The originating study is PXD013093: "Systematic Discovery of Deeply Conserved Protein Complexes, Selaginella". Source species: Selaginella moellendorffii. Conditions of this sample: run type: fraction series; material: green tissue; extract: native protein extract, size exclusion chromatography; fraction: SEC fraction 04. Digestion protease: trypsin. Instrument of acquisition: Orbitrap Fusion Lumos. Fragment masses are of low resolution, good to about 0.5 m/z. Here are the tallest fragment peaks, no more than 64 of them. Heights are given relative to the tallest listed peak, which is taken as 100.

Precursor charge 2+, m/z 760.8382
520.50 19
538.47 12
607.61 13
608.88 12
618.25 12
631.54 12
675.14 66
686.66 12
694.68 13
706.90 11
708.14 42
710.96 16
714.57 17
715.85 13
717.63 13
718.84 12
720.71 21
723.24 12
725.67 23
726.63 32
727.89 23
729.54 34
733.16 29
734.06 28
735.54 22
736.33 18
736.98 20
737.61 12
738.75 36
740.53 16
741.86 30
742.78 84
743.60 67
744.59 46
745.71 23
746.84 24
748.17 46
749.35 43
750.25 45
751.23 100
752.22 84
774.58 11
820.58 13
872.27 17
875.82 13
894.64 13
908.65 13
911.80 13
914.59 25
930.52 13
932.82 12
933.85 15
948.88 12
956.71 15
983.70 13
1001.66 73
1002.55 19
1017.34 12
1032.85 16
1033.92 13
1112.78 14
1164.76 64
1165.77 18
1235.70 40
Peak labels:
y4	538.47
y7	914.59
y8	1001.66
y9	1164.76
y10	1235.70
y11^2	675.14
b5	520.50
b6	607.61
b9	983.70
b10	1112.78
y8+i	1002.55
y9+i	1165.77
Match: TALAYSM[+15.9949]NDEFSR
Posterior probability: 99%
Not ruled out: none in contention
Mods: oxidation on M7; Chemical formula: C64H97N17O24S; Error: +0.4 ppm; Bonds covered: 7 of 12; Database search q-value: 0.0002; Precursor neutral mass: 1519.662 Da; Residues whose order the peaks leave open: T1-A2, M7-D9, F11-R13